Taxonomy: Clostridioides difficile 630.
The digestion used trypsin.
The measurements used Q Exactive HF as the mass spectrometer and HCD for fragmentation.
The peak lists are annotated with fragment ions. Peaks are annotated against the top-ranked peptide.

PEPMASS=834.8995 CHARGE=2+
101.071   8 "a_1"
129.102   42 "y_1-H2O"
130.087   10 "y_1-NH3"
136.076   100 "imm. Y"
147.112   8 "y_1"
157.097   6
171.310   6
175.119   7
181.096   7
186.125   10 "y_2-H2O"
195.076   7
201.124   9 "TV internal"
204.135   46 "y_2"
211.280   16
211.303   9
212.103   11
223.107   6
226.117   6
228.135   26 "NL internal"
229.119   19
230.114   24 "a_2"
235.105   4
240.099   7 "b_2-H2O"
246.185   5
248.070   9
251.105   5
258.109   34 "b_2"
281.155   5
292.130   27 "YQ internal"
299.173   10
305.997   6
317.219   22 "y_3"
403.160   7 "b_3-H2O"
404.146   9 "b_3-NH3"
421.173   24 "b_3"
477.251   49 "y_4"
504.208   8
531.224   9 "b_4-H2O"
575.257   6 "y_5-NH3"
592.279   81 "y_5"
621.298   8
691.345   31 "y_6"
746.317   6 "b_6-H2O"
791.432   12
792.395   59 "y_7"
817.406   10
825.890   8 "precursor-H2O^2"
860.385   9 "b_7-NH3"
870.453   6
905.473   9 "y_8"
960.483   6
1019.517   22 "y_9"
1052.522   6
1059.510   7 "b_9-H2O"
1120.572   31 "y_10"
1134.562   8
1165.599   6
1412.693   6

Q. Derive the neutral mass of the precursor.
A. 1667.784 Da = 2 × (m/z − 1.00728).

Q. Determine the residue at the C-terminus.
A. The residue is lysine (K).

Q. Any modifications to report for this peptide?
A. Yes (carbamidomethylation on C11).

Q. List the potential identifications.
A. QEYQTNLTVDC[+57.0215]IGK - 0.99

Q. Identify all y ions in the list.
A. y1, y2, y3, y4, y5, y6, y7, y8, y9 and y10.

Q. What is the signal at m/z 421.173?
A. The signal at m/z 421.173 corresponds to b_3, namely the first 3 residues (QEY), charge 1+.